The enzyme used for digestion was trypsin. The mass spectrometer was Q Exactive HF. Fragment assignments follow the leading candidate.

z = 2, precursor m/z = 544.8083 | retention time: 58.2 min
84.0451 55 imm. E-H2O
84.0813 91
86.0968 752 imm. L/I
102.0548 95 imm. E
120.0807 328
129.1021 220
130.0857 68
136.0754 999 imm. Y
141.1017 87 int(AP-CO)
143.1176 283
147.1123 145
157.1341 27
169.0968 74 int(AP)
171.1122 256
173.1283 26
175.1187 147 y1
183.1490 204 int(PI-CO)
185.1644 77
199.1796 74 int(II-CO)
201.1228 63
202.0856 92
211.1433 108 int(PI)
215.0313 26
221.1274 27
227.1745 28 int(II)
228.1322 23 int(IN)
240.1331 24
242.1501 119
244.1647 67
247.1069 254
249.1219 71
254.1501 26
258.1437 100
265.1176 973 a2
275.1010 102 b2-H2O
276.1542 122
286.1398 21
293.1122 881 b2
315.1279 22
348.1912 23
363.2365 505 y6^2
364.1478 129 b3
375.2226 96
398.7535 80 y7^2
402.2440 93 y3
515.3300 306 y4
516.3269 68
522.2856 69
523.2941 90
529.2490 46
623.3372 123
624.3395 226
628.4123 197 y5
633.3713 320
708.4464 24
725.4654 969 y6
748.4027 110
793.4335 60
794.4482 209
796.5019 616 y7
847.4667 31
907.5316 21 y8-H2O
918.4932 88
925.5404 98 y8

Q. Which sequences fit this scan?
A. YEAPIINIR (prob. 99%)